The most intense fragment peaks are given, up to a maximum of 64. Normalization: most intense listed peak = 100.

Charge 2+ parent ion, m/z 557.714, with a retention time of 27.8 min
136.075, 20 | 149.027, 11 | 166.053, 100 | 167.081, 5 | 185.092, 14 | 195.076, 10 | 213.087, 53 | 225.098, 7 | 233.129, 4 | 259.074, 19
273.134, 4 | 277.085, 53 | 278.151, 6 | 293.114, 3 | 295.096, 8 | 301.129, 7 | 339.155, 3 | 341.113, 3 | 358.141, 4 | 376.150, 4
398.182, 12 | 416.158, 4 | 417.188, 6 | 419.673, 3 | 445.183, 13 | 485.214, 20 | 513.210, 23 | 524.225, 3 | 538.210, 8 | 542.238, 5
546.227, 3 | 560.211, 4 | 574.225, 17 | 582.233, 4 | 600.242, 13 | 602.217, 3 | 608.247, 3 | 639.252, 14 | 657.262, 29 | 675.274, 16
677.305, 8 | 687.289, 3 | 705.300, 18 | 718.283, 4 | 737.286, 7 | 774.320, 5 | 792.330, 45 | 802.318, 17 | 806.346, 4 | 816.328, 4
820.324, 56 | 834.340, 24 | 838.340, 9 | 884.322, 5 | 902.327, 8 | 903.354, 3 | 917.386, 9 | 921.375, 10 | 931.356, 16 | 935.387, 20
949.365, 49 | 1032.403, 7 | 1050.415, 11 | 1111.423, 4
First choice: DPYHSGYEM(ox), probability 0.99
PTMs: oxidation on M9 | Molecular formula: C48H63N11O18S | Explained intensity: 79% | Bond coverage: 7 of 8 | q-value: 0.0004 | Observed mass: 1113.413 Da | Stretches of unproven order: D1-P2
Labelled peaks:
136.075,immonium Y
166.053,y1
185.092,a2
195.076,b2-18
213.087,b2
225.098,int. HS
273.134,int. YH-28
277.085,y2-18
293.114,int. YE
295.096,y2
301.129,int. YH
358.141,b3-18
376.150,b3
398.182,int. PYH
445.183,int. YHSG
485.214,a4
513.210,b4
538.210,y5-64
542.238,int. PYHSG
582.233,b5-18
600.242,b5
602.217,y5
639.252,b6-18
657.262,b6
675.274,y6-64
705.300,int. PYHSGY
792.330,a7
802.318,b7-18
820.324,b7
838.340,y7-64
884.322,y7-18
902.327,y7
921.375,a8
931.356,b8-18
935.387,y8-64
949.365,b8

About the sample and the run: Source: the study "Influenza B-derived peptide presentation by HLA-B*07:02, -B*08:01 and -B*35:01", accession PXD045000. The analysed material came from Homo sapiens. Conditions of this sample: strain: C1R.B*35:01; material: B-lymphoblastoid cells; genotype: transfected with HLA-B*35:01; treatment: uninfected; extract: HLA class I peptides immunopurified with W6/32 antibody; fraction: pool 2. Which protease was used? None; the peptides were measured undigested. Acquisition was done on Q Exactive.